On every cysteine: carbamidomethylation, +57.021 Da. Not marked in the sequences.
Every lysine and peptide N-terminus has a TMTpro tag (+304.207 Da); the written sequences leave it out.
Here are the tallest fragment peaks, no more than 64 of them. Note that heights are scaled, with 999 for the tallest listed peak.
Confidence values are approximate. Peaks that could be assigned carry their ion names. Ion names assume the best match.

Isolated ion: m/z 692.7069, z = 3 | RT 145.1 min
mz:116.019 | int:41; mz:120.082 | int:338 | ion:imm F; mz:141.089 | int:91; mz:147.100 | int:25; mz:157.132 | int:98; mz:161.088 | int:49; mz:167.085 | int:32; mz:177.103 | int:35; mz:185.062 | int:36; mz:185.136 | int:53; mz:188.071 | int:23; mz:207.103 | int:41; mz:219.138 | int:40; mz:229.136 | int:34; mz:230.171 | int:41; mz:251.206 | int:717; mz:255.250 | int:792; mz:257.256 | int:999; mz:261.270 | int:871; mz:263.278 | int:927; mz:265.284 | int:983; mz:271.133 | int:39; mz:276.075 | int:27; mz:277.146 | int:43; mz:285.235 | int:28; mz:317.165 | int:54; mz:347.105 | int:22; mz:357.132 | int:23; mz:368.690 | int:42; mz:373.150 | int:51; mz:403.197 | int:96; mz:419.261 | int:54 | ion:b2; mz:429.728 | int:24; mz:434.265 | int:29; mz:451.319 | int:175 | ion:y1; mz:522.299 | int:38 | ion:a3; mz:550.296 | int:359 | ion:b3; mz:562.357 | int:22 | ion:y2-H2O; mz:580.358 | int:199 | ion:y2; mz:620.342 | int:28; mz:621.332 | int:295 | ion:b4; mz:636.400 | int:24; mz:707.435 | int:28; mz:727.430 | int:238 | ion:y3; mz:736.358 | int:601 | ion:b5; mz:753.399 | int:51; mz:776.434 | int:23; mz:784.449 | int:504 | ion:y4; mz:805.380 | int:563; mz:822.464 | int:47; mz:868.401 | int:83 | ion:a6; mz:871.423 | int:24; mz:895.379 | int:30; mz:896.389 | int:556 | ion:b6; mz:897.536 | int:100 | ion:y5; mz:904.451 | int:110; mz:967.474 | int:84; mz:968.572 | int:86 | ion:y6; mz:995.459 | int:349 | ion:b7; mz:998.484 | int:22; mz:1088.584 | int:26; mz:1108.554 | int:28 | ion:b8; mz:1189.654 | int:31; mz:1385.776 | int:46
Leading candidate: GGMADCVLALGFEK
Probability correct: 0.99
Molecular formula: C79[13C]14H152N18[15N]4O26S2
Calculated monoisotopic mass: 2075.1041 Da
Error: -2.5 ppm
Explained intensity: 35%
Cleavages seen: 12 of 13
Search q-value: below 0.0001
Protein match: Sterol carrier protein 2 (Scp2, G3GW11)
Order taken from the database: G1-G2

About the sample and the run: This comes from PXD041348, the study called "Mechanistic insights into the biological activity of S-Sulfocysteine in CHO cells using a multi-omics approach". Sample from Cricetulus griseus. The sample: run type: fraction series; strain: CHO-K1 GS; material: cells; extract: tryptic peptides, high pH reversed-phase fraction; fraction: fraction 3. The proteins underwent trypsin digestion. The instrument used was timsTOF Pro.